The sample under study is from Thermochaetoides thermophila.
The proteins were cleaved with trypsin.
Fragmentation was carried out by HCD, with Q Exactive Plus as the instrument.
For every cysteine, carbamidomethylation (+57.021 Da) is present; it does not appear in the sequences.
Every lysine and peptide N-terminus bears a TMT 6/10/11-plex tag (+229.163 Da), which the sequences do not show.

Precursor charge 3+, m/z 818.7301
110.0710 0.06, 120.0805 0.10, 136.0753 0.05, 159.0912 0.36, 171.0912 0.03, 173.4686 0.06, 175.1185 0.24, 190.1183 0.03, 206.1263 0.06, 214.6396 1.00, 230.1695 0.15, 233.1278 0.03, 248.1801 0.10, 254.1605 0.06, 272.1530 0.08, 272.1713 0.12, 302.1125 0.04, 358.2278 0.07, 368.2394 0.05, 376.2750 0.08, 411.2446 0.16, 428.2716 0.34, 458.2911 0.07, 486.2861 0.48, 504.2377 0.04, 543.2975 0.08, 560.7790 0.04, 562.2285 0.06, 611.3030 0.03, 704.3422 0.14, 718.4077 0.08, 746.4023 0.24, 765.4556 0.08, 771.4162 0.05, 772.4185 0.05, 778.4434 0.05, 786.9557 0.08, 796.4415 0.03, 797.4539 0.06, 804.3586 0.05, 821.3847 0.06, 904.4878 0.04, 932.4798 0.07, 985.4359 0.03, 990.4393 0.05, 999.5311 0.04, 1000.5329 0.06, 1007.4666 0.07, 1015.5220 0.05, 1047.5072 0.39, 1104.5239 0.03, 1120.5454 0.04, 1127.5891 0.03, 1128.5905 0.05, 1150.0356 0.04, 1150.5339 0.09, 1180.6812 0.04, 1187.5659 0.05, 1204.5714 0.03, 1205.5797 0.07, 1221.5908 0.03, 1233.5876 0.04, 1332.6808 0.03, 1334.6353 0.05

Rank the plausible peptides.
* GAQPYWDWTLWYDDPRR | 99%

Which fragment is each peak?
imm. Y = 136.0753, imm. W = 159.0912, y1+ = 175.1185, y3-NH3++ = 206.1263, y3++ = 214.6396, cleaved tag = 230.1695, internal PR = 254.1605, y4++ = 272.1530, internal WD = 302.1125, b2+ = 358.2278, y3-NH3+ = 411.2446, y3+ = 428.2716, a3+ = 458.2911, b3+ = 486.2861, y7++ = 504.2377, y4+ = 543.2975, y8++ = 560.7790, internal PYWD = 562.2285, y9++ = 611.3030, y10++ = 704.3422, a5+ = 718.4077, b5+ = 746.4023, y6-NH3+ = 804.3586, y6+ = 821.3847, a6+ = 904.4878, b6+ = 932.4798, y7-NH3+ = 990.4393, y7+ = 1007.4666, b7+ = 1047.5072, y8+ = 1120.5454, y9-NH3+ = 1204.5714, y9+ = 1221.5908, b8+ = 1233.5876, b9+ = 1334.6353

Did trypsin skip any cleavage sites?
Total missed: 1 (after R16).

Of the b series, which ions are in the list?
b2, b3, b5, b6, b7, b8 and b9.

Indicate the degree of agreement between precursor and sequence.
Computed m/z 818.7325, giving -2.9 ppm error.